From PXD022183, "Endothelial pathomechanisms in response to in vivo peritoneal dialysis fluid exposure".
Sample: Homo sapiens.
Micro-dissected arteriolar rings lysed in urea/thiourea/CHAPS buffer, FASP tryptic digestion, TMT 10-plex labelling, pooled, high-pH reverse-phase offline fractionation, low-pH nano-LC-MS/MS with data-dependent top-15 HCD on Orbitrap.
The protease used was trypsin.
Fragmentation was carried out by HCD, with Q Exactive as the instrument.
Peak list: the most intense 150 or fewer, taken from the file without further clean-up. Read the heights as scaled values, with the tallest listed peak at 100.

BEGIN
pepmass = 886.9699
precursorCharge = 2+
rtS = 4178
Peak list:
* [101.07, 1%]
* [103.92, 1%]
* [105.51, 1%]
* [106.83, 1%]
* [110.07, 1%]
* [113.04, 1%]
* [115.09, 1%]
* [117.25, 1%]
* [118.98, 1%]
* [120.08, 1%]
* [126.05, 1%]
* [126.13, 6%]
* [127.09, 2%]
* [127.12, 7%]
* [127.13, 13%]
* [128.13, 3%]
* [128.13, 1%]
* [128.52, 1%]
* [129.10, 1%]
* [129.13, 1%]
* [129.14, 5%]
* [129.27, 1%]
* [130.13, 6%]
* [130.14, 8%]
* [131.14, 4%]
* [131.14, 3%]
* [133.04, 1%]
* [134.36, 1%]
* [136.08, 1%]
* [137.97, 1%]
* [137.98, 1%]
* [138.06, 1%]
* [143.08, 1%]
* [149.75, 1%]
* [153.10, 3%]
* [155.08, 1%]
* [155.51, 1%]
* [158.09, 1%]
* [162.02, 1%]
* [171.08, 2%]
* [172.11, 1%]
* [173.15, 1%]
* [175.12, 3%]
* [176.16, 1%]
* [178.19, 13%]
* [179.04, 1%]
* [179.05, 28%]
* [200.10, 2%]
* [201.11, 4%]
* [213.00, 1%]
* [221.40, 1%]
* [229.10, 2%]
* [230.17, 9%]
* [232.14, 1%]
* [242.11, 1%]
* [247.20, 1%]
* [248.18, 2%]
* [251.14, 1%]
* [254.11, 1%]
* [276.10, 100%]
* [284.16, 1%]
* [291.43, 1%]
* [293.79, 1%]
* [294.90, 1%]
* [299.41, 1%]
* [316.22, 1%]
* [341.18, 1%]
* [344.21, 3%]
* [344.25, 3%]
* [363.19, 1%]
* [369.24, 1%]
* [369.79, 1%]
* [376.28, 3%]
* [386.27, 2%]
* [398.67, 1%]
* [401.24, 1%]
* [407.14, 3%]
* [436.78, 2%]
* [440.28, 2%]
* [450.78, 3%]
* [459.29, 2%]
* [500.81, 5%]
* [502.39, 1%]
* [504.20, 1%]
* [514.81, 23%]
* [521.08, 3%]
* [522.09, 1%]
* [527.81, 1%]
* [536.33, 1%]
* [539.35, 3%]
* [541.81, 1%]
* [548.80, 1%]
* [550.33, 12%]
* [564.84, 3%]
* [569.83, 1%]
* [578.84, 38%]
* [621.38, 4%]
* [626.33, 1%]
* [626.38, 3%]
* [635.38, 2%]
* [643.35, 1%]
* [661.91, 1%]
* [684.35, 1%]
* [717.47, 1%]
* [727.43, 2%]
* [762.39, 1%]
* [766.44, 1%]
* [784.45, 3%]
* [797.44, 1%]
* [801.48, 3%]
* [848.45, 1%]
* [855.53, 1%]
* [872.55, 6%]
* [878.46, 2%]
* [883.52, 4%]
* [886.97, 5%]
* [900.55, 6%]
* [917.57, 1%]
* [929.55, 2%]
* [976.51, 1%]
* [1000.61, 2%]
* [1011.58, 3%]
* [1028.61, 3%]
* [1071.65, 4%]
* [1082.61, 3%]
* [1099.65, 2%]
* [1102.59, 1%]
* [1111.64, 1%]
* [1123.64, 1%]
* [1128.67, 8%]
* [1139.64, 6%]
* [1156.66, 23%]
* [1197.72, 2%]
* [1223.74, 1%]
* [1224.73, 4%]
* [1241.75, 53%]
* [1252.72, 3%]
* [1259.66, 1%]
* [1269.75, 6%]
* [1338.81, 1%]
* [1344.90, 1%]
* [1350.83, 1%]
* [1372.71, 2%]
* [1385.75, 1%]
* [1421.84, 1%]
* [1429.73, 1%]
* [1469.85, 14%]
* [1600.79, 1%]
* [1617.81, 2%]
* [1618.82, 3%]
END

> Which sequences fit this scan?
[TMT6plex]-RAVSTGVQAGIPMPC[Carbamidomethyl] 0.99

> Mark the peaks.
* 101.07 = imm. Q
* 126.13 = tag reporter
* 127.12 = tag reporter
* 127.13 = tag reporter
* 128.13 = tag reporter
* 128.13 = tag reporter
* 129.13 = tag reporter
* 129.14 = tag reporter
* 130.13 = tag reporter
* 130.14 = tag reporter
* 131.14 = tag reporter
* 131.14 = tag reporter
* 133.04 = imm. C(cam)
* 172.11 = QA-CO internal
* 179.05 = y_1
* 200.10 = QA internal
* 201.11 = PM-CO internal
* 229.10 = PM internal
* 230.17 = tag ion
* 276.10 = y_2
* 386.27 = b_1
* 407.14 = y_3
* 440.28 = b_2-NH3
* 450.78 = b_7++
* 504.20 = y_4
* 514.81 = b_8++
* 539.35 = b_3-NH3
* 541.81 = b_9-NH3++
* 550.33 = b_9++
* 569.83 = b_10-H2O++
* 578.84 = b_10++
* 626.38 = b_4-NH3
* 635.38 = b_11++
* 727.43 = b_5-NH3
* 784.45 = b_6-NH3
* 801.48 = b_6
* 872.55 = a_7
* 878.46 = parent-NH3++
* 883.52 = b_7-NH3
* 886.97 = parent++
* 900.55 = b_7
* 1000.61 = a_8
* 1011.58 = b_8-NH3
* 1028.61 = b_8
* 1071.65 = a_9
* 1082.61 = b_9-NH3
* 1099.65 = b_9
* 1128.67 = a_10
* 1139.64 = b_10-NH3
* 1156.66 = b_10
* 1241.75 = a_11
* 1252.72 = b_11-NH3
* 1269.75 = b_11

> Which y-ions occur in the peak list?
y1, y2, y3 and y4.

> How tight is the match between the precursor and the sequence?
Theoretical m/z 886.9711; mass error -1.3 ppm.

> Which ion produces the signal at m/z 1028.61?
m/z 1028.61 is due to b_8, that is, the first 8 residues (RAVSTGVQ), charge 1+.

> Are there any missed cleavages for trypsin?
The count is 1, after R1.